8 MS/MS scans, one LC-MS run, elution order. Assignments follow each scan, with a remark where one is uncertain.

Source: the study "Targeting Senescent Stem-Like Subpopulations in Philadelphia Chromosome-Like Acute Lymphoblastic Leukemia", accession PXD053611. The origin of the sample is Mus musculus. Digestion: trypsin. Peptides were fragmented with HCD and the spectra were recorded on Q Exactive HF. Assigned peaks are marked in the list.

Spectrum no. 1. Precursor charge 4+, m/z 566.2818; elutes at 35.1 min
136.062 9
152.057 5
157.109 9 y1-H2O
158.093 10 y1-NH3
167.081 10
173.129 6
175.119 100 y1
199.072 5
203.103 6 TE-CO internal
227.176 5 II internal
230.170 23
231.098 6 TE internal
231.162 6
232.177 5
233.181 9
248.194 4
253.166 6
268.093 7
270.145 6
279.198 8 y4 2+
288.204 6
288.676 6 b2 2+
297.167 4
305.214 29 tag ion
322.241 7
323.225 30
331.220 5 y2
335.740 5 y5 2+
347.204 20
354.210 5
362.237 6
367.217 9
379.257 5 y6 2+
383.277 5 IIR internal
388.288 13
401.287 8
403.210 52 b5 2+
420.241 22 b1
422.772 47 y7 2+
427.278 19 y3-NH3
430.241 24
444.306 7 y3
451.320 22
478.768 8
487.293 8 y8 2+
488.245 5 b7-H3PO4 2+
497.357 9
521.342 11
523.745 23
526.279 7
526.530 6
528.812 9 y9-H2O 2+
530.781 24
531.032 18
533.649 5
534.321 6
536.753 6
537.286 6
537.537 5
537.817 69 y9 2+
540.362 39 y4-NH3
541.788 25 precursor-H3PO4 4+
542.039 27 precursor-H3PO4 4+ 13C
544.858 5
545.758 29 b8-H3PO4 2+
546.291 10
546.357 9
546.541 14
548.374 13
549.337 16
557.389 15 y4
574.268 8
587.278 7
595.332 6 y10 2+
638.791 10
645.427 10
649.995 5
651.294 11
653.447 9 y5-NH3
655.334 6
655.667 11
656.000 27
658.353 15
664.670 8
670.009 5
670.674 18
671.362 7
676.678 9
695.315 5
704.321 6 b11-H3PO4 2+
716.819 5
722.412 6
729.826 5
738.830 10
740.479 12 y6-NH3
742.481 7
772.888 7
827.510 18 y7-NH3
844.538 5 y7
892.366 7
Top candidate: (+304.21)-DRGGDTS(+79.97)DTESSIIIRR (prob. 0.60); or (+304.21)-DRGGDT(+79.97)SDTESSIIIRR (prob. 0.35)
Localization is not certain.

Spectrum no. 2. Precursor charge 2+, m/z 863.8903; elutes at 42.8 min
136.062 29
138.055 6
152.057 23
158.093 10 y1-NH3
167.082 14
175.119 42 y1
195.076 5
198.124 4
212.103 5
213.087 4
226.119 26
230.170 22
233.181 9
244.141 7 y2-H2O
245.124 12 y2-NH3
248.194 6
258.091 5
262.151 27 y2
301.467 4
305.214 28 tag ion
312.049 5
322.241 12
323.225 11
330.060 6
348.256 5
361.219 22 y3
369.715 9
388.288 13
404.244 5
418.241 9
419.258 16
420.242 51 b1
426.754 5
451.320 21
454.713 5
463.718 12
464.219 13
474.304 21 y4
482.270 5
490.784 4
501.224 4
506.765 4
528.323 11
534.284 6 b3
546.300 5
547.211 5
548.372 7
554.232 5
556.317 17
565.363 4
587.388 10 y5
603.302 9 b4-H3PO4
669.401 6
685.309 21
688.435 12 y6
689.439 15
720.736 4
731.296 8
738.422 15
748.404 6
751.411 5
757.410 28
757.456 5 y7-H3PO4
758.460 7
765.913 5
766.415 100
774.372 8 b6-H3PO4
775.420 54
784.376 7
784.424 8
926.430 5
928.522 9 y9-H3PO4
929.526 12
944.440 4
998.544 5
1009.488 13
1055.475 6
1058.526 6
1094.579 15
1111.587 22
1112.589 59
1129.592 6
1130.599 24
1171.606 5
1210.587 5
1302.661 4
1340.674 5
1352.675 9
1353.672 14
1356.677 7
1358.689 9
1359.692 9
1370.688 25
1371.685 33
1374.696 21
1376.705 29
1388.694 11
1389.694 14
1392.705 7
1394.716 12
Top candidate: (+304.21)-DGGS(+79.97)GNS(+79.97)TIIVSR (prob. 0.95)
Error: -0.0 ppm
Residues the ladder does not order: S4-S7

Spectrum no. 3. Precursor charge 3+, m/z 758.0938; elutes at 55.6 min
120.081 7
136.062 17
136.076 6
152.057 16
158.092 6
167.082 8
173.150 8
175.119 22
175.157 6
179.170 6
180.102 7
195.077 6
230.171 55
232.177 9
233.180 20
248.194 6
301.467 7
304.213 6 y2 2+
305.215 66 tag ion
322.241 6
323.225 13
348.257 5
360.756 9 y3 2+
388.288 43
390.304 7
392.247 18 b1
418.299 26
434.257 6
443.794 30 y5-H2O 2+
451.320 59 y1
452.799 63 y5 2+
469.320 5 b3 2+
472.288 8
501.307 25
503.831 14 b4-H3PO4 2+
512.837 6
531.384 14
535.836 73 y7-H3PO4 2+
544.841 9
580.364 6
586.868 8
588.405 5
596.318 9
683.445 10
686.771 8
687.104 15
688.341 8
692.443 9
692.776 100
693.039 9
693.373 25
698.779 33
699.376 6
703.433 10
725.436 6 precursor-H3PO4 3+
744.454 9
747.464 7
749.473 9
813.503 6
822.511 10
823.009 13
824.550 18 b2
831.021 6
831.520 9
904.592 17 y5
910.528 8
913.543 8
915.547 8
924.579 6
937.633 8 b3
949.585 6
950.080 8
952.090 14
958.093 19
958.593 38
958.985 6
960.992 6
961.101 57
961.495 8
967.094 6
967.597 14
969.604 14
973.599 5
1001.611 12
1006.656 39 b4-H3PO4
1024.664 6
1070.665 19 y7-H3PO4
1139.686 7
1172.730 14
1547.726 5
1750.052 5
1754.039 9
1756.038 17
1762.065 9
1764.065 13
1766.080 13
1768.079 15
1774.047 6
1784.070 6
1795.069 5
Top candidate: (+304.21)-SK(+304.21)LS(+79.97)PS(+79.97)PSLRK(+304.21) (prob. 0.99)
Error: +0.9 ppm
Residues the ladder does not order: S4-S6, P7-S8

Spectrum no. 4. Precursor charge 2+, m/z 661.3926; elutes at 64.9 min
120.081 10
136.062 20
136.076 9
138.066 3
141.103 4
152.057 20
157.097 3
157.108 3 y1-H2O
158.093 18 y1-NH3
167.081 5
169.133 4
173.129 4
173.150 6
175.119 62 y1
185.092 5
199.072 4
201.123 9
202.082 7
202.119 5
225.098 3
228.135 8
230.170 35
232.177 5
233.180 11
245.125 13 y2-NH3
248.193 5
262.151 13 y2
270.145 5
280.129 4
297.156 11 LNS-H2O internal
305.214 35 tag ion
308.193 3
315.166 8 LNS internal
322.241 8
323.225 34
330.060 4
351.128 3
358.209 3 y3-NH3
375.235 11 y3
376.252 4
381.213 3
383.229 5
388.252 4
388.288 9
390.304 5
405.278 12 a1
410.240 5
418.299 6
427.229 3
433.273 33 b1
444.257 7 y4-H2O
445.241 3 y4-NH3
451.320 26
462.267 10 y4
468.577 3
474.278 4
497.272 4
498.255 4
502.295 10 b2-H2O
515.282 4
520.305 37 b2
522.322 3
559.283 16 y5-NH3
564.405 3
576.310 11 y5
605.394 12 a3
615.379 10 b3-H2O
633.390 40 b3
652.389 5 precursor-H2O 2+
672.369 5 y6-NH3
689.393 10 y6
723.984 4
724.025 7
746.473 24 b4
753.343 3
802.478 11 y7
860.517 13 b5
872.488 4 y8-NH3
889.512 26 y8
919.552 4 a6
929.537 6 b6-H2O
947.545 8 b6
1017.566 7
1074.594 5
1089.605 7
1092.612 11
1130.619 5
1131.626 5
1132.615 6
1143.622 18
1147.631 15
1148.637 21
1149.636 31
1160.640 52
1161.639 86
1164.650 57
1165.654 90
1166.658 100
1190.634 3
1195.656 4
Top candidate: (+304.21)-QSILNSLSR (prob. 0.99)
Error: +1.5 ppm
Residues the ladder does not order: none

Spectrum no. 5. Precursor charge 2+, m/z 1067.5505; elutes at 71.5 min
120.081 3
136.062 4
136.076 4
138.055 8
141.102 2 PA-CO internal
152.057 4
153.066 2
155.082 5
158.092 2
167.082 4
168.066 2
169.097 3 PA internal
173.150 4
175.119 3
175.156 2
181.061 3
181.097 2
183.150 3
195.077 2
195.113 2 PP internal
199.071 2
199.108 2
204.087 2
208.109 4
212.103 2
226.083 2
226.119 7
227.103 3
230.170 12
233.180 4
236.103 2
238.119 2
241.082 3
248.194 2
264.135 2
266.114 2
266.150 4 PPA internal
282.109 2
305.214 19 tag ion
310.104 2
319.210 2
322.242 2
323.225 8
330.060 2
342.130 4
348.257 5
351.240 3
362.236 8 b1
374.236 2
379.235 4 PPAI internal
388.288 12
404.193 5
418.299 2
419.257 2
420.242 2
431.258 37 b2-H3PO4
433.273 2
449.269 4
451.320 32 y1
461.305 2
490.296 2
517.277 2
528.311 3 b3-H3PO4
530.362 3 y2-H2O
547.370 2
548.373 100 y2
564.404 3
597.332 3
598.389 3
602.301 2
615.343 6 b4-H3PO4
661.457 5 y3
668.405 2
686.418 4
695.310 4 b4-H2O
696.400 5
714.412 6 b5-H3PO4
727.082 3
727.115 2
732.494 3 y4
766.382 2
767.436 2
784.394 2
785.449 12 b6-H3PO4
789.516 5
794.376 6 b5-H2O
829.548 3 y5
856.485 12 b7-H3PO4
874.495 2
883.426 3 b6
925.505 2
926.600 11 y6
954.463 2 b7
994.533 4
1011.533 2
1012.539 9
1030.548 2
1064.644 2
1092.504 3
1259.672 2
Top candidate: (+304.21)-GS(+79.97)PSVAASS(+79.97)PPAIPK(+304.21) (prob. 0.75); or (+304.21)-GS(+79.97)PSVAAS(+79.97)SPPAIPK(+304.21) (prob. 0.20)
Localization is not certain.

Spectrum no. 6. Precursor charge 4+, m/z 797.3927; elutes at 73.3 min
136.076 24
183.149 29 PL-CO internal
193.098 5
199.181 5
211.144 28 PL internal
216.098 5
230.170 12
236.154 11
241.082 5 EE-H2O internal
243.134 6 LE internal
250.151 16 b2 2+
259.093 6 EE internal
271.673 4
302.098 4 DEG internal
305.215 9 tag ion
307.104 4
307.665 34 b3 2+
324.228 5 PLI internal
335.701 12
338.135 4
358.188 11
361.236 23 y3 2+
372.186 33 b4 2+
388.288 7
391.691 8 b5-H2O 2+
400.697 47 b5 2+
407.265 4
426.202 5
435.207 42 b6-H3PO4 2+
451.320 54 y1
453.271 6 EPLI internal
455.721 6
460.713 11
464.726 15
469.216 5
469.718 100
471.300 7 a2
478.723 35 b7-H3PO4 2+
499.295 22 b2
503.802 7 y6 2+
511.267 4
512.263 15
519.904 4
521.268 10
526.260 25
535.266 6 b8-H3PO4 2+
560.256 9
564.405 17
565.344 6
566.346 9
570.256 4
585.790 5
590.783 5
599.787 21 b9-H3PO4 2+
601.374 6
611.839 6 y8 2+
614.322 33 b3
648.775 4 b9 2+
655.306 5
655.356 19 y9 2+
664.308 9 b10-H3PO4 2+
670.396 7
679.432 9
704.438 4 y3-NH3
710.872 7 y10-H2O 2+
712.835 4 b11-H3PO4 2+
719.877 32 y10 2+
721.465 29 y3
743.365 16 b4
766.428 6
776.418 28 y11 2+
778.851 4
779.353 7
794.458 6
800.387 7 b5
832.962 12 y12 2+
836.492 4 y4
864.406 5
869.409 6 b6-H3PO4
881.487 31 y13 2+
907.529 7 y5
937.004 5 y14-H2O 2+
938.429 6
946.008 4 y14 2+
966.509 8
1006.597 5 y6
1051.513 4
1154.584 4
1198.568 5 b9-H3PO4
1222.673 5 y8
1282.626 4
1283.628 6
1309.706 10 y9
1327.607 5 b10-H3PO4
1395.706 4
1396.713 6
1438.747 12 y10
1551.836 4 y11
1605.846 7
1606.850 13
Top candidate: (+304.21)-GHDEGS(+79.97)SLEEPLIESSEVADNRK(+304.21) (prob. 0.80); or (+304.21)-GHDEGSS(+79.97)LEEPLIESSEVADNRK(+304.21) (prob. 0.20)
Localization is not certain.

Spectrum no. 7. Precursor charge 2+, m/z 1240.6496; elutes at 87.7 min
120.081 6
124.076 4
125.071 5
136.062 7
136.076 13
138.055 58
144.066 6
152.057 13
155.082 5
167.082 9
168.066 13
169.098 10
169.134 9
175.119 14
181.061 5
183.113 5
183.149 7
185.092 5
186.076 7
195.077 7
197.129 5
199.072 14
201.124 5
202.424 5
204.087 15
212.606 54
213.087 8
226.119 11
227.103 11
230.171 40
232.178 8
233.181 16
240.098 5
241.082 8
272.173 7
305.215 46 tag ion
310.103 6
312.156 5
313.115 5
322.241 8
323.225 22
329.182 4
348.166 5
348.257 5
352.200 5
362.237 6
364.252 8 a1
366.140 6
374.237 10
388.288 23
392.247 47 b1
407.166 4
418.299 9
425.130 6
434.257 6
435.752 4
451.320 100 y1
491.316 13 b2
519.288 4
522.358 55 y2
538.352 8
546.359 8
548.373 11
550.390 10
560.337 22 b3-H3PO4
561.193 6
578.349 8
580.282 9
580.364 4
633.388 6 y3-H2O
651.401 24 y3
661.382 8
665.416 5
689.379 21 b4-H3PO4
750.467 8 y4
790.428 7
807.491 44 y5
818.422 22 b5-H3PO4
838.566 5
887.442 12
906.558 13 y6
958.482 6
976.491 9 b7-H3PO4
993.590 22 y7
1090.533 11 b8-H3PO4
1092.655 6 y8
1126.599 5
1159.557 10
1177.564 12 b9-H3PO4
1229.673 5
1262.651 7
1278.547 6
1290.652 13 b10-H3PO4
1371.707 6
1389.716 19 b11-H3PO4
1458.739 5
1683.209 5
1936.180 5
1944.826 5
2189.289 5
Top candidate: (+304.21)-SVS(+79.97)EESANSLVSVGVEAK(+304.21) (prob. 0.80); or (+304.21)-SVSEES(+79.97)ANSLVSVGVEAK(+304.21) (prob. 0.15)
Localization is not certain.

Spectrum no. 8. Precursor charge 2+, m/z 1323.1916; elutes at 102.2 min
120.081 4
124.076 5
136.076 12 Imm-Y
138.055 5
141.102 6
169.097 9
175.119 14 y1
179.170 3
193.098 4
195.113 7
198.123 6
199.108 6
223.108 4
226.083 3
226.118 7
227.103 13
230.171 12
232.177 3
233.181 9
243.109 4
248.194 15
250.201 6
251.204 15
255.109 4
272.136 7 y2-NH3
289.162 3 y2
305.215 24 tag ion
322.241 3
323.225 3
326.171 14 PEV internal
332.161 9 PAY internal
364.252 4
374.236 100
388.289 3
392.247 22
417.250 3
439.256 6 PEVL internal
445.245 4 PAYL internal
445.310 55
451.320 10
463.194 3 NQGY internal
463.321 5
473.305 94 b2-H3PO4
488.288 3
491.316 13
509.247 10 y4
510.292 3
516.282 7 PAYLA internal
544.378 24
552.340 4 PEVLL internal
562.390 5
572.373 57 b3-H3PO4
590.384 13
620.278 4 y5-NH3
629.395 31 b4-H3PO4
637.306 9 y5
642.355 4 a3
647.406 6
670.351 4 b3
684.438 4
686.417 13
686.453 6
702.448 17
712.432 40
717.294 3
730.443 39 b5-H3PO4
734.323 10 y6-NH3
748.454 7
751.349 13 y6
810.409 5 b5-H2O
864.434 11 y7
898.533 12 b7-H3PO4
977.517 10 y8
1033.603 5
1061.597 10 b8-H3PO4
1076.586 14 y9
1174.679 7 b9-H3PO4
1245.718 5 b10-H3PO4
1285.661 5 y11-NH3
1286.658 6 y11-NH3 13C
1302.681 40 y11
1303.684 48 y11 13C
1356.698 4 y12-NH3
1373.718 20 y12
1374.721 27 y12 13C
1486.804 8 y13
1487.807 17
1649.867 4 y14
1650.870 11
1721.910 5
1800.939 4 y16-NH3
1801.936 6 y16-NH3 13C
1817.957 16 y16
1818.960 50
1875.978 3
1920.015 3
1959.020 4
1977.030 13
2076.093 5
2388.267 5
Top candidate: (+304.21)-S(+79.97)VVGTPAYLAPEVLLNQGYNR (prob. 0.60); or (+304.21)-SVVGT(+79.97)PAYLAPEVLLNQGYNR (prob. 0.40)
Localization is not certain.